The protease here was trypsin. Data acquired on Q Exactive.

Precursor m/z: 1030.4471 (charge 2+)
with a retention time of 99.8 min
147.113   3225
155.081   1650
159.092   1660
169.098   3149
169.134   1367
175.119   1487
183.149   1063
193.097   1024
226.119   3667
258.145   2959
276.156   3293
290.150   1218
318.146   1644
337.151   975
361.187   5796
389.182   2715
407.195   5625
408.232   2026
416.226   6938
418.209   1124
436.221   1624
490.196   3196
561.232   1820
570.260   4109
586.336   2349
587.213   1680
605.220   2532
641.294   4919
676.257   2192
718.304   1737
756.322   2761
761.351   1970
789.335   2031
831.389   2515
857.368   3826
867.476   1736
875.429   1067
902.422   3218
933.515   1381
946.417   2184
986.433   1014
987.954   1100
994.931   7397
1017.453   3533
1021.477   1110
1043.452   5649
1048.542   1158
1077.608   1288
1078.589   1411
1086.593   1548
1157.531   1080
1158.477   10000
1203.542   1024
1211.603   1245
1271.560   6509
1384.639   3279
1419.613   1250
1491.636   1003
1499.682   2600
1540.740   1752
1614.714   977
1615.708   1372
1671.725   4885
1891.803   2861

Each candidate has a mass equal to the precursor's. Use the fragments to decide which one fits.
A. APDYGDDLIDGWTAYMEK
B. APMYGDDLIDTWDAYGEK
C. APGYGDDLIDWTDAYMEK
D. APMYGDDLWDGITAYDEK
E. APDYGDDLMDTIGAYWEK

APGYGDDLIDWTDAYMEK, option C.

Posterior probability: 0.99
Marked peaks: 147.113 = y1 | 155.081 = int(PG) | 159.092 = immonium W | 169.098 = b2 | 226.119 = b3 | 258.145 = y2-H2O | 276.156 = y2 | 318.146 = int(PGY) | 361.187 = a4 | 389.182 = b4 | 407.195 = y3 | 490.196 = int(PGYGD) | 561.232 = b6 | 570.260 = y4 | 605.220 = int(PGYGDD) | 641.294 = y5 | 676.257 = b7 | 756.322 = y6 | 761.351 = a8 | 789.335 = b8 | 857.368 = y7 | 902.422 = b9 | 946.417 = y16^2 | 994.931 = y17^2 | 1017.453 = b10 | 1043.452 = y8 | 1158.477 = y9 | 1203.542 = b11 | 1271.560 = y10 | 1384.639 = y11 | 1419.613 = b13 | 1499.682 = y12 | 1614.714 = y13 | 1615.708 = y13 13C | 1671.725 = y14 | 1891.803 = y16